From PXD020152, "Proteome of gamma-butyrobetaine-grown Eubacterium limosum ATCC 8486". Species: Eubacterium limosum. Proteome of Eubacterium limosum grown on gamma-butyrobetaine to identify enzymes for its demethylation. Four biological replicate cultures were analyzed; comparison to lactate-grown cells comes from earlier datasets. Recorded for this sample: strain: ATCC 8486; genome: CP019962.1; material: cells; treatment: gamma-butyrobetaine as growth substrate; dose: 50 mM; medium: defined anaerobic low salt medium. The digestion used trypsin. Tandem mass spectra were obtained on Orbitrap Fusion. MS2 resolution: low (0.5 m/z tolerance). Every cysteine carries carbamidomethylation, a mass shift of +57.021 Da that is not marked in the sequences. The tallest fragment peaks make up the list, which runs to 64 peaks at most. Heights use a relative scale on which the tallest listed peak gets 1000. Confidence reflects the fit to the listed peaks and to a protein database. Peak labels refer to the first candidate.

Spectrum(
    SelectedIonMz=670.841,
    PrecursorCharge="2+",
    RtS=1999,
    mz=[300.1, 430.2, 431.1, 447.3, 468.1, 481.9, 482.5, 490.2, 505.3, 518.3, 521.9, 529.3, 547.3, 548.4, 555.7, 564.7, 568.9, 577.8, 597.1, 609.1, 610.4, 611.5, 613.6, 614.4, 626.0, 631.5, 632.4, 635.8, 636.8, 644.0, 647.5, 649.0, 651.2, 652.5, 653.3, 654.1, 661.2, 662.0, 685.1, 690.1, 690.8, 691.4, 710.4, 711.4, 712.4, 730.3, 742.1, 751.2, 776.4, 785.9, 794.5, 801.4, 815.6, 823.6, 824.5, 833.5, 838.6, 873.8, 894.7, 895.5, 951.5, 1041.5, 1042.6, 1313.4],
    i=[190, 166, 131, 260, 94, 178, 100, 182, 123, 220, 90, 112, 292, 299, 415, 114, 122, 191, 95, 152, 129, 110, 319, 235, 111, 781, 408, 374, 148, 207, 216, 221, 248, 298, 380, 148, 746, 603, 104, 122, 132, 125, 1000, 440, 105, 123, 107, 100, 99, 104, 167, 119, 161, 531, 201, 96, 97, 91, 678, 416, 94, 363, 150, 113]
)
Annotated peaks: 547.3 -> y5, 710.4 -> y6, 823.6 -> y7, 894.7 -> y8, 1041.5 -> y9, 300.1 -> b3, 447.3 -> b4, 518.3 -> b5, 631.5 -> b6, 794.5 -> b7, 529.3 -> y5-H2O, 776.4 -> b7-H2O, 490.2 -> a5, 632.4 -> b6 isotope, 711.4 -> y6 isotope, 824.5 -> y7 isotope, 1042.6 -> y9 isotope
Possible peptides:
#1 GELFALYDDGLK [confident]
PTMs: none | Elemental formula: C62H93N13O20 | Calculated monoisotopic mass: 1339.6660 Da | Share of listed intensity explained: 40% | Bond coverage: 5 of 11 | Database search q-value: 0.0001 | Residues the ladder does not order: G1-L3, D8-K12